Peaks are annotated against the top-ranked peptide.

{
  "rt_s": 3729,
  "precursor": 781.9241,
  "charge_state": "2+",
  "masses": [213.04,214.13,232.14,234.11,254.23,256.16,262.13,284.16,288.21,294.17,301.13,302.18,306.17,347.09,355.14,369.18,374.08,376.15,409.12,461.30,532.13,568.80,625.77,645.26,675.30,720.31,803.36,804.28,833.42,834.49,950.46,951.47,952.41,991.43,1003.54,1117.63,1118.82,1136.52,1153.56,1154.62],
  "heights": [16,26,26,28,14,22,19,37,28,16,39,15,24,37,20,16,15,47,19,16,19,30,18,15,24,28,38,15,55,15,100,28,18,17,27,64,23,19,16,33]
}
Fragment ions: 306.17 (y2 +MR); 720.31 (y6); 833.42 (y7 +I); 1003.54 (y9 +GI); 1117.63 (y10 +N); 347.09 (b3 +SVC[+57.0215]); 532.13 (a5 or y4); 834.49 (y7 iso1); 1118.82 (y10 iso1)
Call: SVC[+57.0215]VNGIITSILMR
How sure: 0.99
PTMs: carbamidomethylation on C3 | Error: +1.0 ppm | Matched intensity: 27% | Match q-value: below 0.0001 | Source protein: DNA translocase SpoIIIE (spoIIIE, P21458) | Position in protein: 474-487 | Precursor neutral mass: 1561.834 Da | Stretches of unproven order: S1-C3, G6-I7, T9-L12, M13-R14

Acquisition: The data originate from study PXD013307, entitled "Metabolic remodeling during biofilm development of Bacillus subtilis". Origin (species): Bacillus subtilis subsp. subtilis NCIB 3610 = ATCC 6051 = DSM 10. Sample conditions: strain: NCIB 3610; material: pellicle biofilm cells; time: 28 h. The peptides result from digestion with trypsin. Peptide fragmentation: HCD. Fragment tolerance: 0.5 m/z.